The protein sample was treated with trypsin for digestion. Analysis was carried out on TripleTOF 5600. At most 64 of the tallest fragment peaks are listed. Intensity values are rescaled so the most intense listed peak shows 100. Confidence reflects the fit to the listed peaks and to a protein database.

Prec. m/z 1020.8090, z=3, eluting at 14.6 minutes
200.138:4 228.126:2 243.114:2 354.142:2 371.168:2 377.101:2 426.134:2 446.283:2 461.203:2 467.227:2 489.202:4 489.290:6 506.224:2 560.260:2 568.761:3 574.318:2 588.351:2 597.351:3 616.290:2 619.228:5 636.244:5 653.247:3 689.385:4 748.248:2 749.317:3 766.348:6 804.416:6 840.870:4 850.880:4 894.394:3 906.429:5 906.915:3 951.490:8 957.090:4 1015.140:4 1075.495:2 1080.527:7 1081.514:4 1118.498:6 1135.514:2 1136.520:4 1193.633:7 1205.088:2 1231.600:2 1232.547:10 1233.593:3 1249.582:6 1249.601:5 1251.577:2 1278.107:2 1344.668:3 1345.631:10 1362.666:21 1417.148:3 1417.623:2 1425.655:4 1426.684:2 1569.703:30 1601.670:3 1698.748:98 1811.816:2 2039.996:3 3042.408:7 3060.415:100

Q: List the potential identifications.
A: QVDYM(+15.99)IQQNLIPC(+305.07)IEFDTVGAVSR
Assignment confidence: strong
Lower-ranked matches: none close

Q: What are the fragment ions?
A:
3060.415,prec
1698.748,y13
1362.666,b11
1232.547,b10-NH3
1345.631,b11-NH3
951.490,y9
1193.633,y11
1080.527,y10
1249.582,b10
1118.498,b9-H2O
804.416,y8
766.348,b6
906.429,y14^2
636.244,b5-NH3
689.385,y7
200.138,a2
489.202,b4-NH3
1136.520,b9
840.870,y13-H2O^2
1015.140,prec-NH3^3
894.394,b7
1417.148,y22^2
749.317,b6-NH3
1344.668,b11-H2O
1601.670,y12
371.168,int QQN
1278.107,y20^2
588.351,y6
426.134,int DYM(+15.99)
1075.495,y17-NH3^2
1231.600,b10-H2O
1811.816,y14
506.224,b4